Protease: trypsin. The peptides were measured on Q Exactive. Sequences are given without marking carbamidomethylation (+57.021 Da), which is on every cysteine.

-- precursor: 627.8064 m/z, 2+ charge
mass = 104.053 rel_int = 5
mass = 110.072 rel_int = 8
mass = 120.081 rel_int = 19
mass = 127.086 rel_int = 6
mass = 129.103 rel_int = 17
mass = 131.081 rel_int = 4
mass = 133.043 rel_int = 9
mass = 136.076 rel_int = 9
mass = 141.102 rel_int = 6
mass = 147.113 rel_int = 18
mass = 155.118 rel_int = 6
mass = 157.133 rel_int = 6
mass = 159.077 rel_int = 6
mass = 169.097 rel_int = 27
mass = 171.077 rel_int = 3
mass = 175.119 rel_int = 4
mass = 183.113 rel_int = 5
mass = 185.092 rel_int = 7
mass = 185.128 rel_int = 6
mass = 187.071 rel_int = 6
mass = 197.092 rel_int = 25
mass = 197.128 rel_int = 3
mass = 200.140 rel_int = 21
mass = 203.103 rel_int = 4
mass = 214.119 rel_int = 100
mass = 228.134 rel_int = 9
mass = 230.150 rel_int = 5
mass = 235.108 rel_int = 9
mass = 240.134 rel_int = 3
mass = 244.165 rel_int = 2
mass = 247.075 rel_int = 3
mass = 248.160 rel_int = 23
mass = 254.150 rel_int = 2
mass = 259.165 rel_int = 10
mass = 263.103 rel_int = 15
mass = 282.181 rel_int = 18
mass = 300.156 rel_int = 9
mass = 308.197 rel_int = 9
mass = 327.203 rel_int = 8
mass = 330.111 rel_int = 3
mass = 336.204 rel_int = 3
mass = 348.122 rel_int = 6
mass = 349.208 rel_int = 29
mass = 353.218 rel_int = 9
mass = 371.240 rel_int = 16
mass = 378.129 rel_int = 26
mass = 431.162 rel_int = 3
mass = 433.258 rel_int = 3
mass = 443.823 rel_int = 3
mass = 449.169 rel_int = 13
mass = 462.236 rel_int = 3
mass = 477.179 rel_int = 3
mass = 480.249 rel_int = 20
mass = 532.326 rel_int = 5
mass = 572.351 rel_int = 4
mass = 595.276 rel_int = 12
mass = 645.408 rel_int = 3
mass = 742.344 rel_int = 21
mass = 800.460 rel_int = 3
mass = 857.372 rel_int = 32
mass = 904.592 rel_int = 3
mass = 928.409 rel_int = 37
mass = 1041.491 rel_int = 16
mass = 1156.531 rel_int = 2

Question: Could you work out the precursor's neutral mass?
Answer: Mass (neutral) 1253.598 Da, computed as (m/z − 1.00728) × 2.

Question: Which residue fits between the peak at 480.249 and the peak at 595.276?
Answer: gap=115.027; residue=aspartate (D); residue mass=115.027

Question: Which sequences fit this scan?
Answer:
* VNLADFDMTTK (near certain, 99%)

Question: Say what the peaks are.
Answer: 104.053 (immonium M), 120.081 (immonium F), 129.103 (y1-H2O), 147.113 (y1), 157.133 (internal-LA-CO), 159.077 (internal-AD-CO), 185.092 (internal-TT-H2O), 185.128 (internal-LA), 187.071 (internal-AD), 197.092 (b2-NH3), 200.140 (internal-NL-CO), 203.103 (internal-TT), 214.119 (b2), 228.134 (internal-NL), 230.150 (y2-H2O), 235.108 (internal-DF-CO), 247.075 (internal-DM), 248.160 (y2), 263.103 (internal-DF), 300.156 (internal-LAD), 327.203 (b3), 330.111 (internal-DMT-H2O), 348.122 (internal-DMT), 349.208 (y3), 378.129 (internal-DFD), 449.169 (internal-ADFD), 462.236 (y4-H2O), 480.249 (y4), 595.276 (y5), 742.344 (y6), 857.372 (y7), 928.409 (y8), 1041.491 (y9)

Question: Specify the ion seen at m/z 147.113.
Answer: Assignment for m/z 147.113: y1, i.e. the last residue (K), charge 1+.

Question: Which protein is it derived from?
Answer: Flagellar assembly protein FliH (fliH, A0A0B7GVY6, Treponema phagedenis), residues 230 to 240.

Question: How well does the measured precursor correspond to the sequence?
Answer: theoretical_mz=627.8054; error=+1.6 ppm.

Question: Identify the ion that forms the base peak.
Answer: The signal at m/z 214.119 corresponds to b2, namely the first 2 residues (VN), charge 1+.